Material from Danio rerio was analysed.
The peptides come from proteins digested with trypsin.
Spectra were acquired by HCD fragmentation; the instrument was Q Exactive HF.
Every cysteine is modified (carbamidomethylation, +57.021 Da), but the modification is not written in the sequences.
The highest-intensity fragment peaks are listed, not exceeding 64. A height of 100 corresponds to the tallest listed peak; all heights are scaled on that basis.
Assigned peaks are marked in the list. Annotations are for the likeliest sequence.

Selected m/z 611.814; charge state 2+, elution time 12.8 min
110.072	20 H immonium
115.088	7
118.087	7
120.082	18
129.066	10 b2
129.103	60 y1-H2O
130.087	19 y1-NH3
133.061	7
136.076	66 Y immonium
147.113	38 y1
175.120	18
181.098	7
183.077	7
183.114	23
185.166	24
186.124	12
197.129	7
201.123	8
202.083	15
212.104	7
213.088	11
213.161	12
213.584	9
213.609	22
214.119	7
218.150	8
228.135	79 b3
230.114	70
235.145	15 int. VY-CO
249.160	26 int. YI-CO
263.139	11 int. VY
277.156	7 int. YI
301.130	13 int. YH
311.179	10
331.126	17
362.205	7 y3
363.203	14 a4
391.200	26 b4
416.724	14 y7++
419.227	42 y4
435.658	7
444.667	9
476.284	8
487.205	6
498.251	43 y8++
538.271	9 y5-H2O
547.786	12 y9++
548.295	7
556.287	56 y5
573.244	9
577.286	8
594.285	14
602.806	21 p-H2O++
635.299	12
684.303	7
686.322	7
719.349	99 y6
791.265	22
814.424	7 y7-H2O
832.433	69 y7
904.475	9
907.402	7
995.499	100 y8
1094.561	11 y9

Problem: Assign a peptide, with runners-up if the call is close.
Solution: GAVYIYHGSQK
Chance of being right: 99%

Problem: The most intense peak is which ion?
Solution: m/z 995.499: y8, the last 8 residues (YIYHGSQK), charge 1+.